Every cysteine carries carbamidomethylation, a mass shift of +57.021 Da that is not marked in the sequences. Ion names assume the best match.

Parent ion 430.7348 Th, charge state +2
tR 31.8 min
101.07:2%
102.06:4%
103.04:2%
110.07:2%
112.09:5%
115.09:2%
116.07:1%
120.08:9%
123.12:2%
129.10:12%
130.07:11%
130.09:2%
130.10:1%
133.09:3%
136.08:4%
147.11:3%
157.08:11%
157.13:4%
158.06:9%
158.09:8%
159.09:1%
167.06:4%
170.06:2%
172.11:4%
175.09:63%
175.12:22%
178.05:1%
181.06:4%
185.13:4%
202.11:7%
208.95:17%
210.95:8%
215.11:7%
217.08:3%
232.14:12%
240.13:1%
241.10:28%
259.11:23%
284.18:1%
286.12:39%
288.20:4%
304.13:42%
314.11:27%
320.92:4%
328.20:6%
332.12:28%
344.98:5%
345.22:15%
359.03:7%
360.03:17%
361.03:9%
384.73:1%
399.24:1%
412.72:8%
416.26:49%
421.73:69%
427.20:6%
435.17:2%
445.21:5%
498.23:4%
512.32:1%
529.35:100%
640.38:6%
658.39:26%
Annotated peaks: y1 +R at 175.12; y3 +VA at 345.22; y4 +A at 416.26; y5 +L at 529.35; y6 +E at 658.39; b3 +AME at 332.12; b4 +L at 445.21; y1-NH3 at 158.09; y3-NH3 at 328.20; y5-NH3 at 512.32; y6-H2O at 640.38; b3-H2O at 314.11; b4-H2O at 427.20; a3 at 304.13; precursor-H2O++ at 421.73; int LA-CO at 157.13; int LA at 185.13; immonium E at 102.06; immonium R-NH3 at 112.09
Sequences that fit:
#1 AMELAVAR 99%
Calculated mass: 859.4586 Da | Mass error: -4.1 ppm | Protein's organism: Homo sapiens

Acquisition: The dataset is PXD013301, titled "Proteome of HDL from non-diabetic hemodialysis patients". The sample derives from Homo sapiens. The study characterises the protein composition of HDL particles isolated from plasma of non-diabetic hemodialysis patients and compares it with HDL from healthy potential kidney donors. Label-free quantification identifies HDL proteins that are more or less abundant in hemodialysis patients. Conditions of this sample: material: HDL from plasma; clinical group: healthy control (potential kidney donor). The protein sample was treated with trypsin for digestion. Tandem mass spectra were obtained on Q Exactive.